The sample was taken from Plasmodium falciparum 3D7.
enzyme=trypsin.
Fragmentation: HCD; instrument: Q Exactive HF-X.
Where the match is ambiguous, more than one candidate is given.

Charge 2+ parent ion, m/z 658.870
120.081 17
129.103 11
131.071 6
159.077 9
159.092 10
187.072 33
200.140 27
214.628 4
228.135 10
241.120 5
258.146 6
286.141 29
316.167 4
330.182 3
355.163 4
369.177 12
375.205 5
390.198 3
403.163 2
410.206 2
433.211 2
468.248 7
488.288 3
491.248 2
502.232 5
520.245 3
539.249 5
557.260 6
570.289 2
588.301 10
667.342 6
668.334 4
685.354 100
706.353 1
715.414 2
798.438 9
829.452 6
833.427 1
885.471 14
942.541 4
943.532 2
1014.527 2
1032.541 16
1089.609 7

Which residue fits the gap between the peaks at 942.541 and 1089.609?
Between the peaks lies a gap of 147.068, matching phenylalanine (F), for which the residue mass is 147.068.

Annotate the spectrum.
120.081 (imm F), 129.103 (y1-H2O), 200.140 (a2), 228.135 (b2), 375.205 (b3), 488.288 (b4), 715.414 (y6), 829.452 (b7), 942.541 (y8), 1089.609 (y9)

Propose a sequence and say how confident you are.
  NIFLNNINNIK 99%
Probably mixed in: DAVFSLPPTNEK (2+, m/z 659.34): 187.072 (b2), 286.141 (b3), 390.198 (y3), 433.211 (b4), 491.248 (y4), 520.245 (b5), 588.301 (y5), 685.354 (y6), 798.438 (y7), 885.471 (y8), 1032.541 (y9)